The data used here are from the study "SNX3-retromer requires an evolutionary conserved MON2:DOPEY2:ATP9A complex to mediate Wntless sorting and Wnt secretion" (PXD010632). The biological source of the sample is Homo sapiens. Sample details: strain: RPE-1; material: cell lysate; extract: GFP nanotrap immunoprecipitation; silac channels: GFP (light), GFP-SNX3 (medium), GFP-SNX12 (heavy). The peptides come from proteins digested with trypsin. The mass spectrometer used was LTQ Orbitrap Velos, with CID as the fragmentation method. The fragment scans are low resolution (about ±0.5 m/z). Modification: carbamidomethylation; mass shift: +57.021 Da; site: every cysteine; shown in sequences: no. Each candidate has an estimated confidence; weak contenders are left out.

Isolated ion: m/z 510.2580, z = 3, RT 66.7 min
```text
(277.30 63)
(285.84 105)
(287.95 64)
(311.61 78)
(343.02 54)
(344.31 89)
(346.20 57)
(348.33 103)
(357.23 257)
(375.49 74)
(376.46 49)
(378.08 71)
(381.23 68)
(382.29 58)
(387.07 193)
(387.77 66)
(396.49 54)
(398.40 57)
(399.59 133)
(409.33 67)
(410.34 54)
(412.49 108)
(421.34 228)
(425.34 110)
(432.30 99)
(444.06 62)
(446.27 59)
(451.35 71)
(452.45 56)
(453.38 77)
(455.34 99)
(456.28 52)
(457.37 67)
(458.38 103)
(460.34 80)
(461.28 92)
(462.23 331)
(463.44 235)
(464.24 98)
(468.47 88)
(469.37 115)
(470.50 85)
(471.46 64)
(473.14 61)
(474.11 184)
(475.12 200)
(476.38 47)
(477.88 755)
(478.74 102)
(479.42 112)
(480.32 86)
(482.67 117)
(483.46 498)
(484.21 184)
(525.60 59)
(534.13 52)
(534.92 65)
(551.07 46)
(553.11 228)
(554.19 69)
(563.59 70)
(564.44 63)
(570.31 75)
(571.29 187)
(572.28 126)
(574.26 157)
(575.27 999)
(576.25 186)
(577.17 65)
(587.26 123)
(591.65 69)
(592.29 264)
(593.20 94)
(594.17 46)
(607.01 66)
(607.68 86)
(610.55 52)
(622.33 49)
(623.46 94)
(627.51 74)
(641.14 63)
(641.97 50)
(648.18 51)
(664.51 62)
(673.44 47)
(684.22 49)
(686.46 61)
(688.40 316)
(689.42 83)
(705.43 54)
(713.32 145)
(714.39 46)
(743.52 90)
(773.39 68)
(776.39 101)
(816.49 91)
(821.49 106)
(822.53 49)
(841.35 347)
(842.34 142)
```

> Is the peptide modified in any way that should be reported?
Yes, the peptide carries a heavy SILAC label on R13.

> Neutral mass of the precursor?
The m/z less the proton mass (1.00728), all multiplied by 3, is 1527.752 Da.

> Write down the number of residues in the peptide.
13 residues.

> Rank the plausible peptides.
HSSLAGCQIINYR(+10), 99%

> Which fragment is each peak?
348.33 is y2 or b7-H2O++ | 357.23 is b7++ | 421.34 is b8++ | 462.23 is y3 | 477.88 is b9++ | 575.27 is y4 | 576.25 is y4 13C | 688.40 is y5 | 689.42 is y5 13C | 713.32 is b7 | 714.39 is b7 13C | 816.49 is y6 | 841.35 is b8 | 842.34 is b8 13C

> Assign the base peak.
m/z 575.27 is assigned as y4, that is, the last 4 residues (INYR), charge 1+.

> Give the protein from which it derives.
Clathrin heavy chain 1 (CLTC, Q00610), residues 145 to 157.

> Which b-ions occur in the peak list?
b7, b8 and b9.

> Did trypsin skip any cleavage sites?
Missed sites: 0.